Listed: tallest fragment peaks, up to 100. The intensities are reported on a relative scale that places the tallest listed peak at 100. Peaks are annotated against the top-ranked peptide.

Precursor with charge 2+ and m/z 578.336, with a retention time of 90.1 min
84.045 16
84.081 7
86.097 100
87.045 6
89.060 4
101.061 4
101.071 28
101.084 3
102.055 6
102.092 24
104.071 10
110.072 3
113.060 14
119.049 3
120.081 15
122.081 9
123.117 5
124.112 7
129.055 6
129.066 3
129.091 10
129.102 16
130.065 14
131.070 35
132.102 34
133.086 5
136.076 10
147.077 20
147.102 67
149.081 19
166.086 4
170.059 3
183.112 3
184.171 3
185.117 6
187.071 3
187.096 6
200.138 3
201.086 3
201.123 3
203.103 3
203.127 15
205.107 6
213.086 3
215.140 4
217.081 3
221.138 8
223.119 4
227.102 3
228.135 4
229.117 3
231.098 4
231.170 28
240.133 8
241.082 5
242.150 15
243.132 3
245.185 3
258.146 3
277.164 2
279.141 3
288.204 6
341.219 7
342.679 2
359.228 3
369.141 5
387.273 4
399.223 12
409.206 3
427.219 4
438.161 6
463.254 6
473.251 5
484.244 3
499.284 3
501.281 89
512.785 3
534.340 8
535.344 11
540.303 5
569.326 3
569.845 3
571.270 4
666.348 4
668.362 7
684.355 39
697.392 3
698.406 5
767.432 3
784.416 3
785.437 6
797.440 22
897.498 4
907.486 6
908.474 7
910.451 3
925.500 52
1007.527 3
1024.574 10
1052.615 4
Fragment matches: 132.102 -> y1 +L | 231.170 -> y2 +V | 359.228 -> y3 +Q | 258.146 -> b2 +KE | 484.244 -> b4 +PE | 571.270 -> b5 +S | 684.355 -> b6 +I | 342.679 -> b6++ | 797.440 -> b7 +L | 399.223 -> b7++ | 925.500 -> b8 +Q | 463.254 -> b8++ | 1024.574 -> b9 +V | 512.785 -> b9++ | 341.219 -> y3-H2O | 240.133 -> b2-H2O | 666.348 -> b6-H2O | 907.486 -> b8-H2O | 908.474 -> b8-NH3 | 1007.527 -> b9-NH3 | 897.498 -> a8 | 569.326 -> precursor-H2O++ | 427.219 -> int PESI | 540.303 -> int PESIL | 668.362 -> int PESILQ | 84.045 -> imm. E-H2O | 84.081 -> imm. K-NH3 | 86.097 -> imm. L/I | 101.071 -> imm. Q | 102.055 -> imm. E
Possible sequences:
1. KEPESILQVL: 99%
Mods: none
Chemical formula: C52H90N12O17
Calculated monoisotopic mass: 1154.6547 Da
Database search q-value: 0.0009
Source protein: Aspartate aminotransferase, cytoplasmic (GOT1, P17174)
Organism: Homo sapiens
Precursor neutral mass: 1154.657 Da
Residues the ladder does not order: K1-E2, P3-E4

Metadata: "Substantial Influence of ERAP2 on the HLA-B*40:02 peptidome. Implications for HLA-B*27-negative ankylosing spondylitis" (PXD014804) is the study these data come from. Sample species: Homo sapiens. The sample: strain: HMy2.C1R transfected with HLA-B*40:02; material: B lymphoblastoid cells; extract: HLA class I-bound peptides (W6/32 immunoaffinity, acid elution). The peptides were analyzed without enzymatic digestion. Instrument: Q Exactive, HCD.